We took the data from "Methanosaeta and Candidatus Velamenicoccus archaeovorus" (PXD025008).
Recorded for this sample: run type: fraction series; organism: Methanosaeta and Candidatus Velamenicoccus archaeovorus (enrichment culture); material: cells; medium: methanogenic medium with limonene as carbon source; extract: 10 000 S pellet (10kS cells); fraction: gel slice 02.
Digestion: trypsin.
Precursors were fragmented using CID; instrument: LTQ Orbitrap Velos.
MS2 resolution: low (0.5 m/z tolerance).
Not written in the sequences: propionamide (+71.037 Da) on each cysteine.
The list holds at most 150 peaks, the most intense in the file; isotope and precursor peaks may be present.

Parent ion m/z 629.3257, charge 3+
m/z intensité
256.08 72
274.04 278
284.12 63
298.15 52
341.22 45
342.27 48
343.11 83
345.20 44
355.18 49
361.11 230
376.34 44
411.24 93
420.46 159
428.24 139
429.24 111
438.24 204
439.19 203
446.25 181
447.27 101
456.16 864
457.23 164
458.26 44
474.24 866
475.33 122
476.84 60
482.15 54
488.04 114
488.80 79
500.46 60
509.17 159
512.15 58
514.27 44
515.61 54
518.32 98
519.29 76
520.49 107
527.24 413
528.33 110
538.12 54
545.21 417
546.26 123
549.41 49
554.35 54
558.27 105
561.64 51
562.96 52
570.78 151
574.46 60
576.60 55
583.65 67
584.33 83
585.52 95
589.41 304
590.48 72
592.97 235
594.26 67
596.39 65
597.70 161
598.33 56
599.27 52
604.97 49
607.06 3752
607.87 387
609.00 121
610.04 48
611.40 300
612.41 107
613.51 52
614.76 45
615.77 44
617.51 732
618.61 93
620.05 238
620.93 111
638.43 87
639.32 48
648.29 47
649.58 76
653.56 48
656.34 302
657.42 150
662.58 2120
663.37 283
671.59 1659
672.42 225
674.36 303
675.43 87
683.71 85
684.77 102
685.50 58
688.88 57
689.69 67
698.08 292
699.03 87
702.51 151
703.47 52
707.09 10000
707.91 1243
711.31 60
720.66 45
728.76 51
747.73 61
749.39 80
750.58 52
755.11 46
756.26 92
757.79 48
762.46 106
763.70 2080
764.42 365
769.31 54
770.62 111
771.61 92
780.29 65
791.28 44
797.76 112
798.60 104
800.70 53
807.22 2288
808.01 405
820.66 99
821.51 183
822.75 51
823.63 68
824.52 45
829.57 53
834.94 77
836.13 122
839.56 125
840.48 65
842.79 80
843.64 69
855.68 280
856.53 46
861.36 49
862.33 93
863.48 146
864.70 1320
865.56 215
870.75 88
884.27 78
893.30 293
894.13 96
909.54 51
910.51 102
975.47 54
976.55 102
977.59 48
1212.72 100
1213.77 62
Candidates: {"TGDSLAEPYIHIAAATQK": "confident"}
Modified residues: none
Precursor mass error: -1.5 ppm
Share of listed intensity explained: 68%
Observed mass: 1884.955 Da
Order not shown by the fragments: P8-H11, A13-K18
Ions assigned: 589.41: y6, 607.06: y11++, 671.59: y12++, 707.09: y13++, 763.70: y14++, 807.22: y15++, 864.70: y16++, 893.30: y17++, 274.04: b3, 361.11: b4, 474.24: b5, 545.21: b6, 674.36: b7, 592.97: b11++, 662.58: y12-H2O++, 698.08: y13-H2O++, 855.68: y16-H2O++, 456.16: b5-H2O, 527.24: b6-H2O, 656.34: b7-H2O, 457.23: b5-H2O isotope, 475.33: b5 isotope, 528.33: b6-H2O isotope, 546.26: b6 isotope, 590.48: y6 isotope, 657.42: b7-H2O isotope, 675.43: b7 isotope